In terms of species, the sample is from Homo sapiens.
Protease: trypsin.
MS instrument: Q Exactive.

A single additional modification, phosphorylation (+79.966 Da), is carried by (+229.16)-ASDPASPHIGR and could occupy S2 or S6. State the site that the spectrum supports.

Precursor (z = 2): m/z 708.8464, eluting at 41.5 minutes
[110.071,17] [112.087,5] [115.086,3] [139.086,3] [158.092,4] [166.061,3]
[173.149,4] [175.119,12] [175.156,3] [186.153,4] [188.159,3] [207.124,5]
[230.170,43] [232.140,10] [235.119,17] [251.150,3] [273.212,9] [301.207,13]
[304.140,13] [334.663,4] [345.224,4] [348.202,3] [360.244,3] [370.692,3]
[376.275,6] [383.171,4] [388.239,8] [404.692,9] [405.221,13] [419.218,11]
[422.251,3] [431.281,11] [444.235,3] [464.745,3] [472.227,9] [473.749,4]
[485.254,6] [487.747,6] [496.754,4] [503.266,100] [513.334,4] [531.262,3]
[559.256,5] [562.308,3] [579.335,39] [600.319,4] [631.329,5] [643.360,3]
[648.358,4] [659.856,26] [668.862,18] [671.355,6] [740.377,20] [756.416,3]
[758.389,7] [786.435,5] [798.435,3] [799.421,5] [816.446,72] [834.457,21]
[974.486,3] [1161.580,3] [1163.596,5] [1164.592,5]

The assignment to S6 agrees with b2 at 388.239, b3 at 503.266 and b5 at 671.355, while the assignment to S2 does not. With the modification at S6, the peptide reads (+229.16)-ASDPAS(+79.97)PHIGR.

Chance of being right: 99%
Fragment assignments:
175.119,y1
232.140,y2
345.224,y3
579.335,y5
301.207,b1
388.239,b2
503.266,b3
600.319,b4
671.355,b5
158.092,y1-NH3
562.308,y5-NH3
648.358,y6-H3PO4
816.446,y8-H3PO4
485.254,b3-H2O
740.377,b6-H3PO4
974.486,b8-H3PO4
487.747,b8-H3PO4²⁺
273.212,a1
360.244,a2
643.360,a5
659.856,precursor-H3PO4²⁺
207.124,internal PH-CO
235.119,internal PH
251.150,internal HI
348.202,internal PHI
405.221,internal PHIG
110.071,imm. H
112.087,imm. R-NH3
230.170,intact tag